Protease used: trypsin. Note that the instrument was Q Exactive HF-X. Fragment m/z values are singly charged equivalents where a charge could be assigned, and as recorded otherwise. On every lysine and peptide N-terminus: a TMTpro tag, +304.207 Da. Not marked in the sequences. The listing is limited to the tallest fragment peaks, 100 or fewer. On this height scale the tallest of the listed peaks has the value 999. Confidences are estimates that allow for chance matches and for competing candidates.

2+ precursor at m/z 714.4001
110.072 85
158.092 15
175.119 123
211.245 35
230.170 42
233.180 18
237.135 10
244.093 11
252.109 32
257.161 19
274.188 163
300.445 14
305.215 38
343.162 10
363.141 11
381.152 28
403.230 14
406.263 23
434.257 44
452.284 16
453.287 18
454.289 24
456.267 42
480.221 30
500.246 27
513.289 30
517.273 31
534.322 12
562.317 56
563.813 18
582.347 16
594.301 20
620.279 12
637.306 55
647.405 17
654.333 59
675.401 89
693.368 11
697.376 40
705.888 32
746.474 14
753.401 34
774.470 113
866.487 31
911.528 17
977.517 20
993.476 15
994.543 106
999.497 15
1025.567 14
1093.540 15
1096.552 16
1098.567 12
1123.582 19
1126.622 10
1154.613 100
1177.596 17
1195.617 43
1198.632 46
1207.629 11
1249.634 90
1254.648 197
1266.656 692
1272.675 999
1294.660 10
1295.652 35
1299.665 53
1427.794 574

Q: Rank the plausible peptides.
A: EQLVHNEVR
Assignment confidence: 99%

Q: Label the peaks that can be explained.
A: 110.07 H immonium | 158.09 y1-NH3 | 175.12 y1 | 257.16 y2-NH3 | 274.19 y2 | 305.22 cleaved tag | 343.16 int. NEV | 363.14 int. HNE-H2O | 381.15 int. HNE | 403.23 y3 | 406.26 a1 | 434.26 b1 | 456.27 b5++ | 480.22 int. VHNE | 500.25 y4-NH3 | 513.29 b6++ | 517.27 y4 | 534.32 a2 | 562.32 b2 | 637.31 y5-NH3 | 647.41 a3 | 654.33 y5 | 675.40 b3 | 705.89 precursor-NH3++ | 746.47 a4 | 753.40 y6 | 774.47 b4 | 866.49 y7 | 911.53 b5 | 977.52 y8-NH3 | 994.54 y8 | 1025.57 b6 | 1126.62 a7 | 1154.61 b7 | 1427.79 precursor

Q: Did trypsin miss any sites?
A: Missed cleavages: none.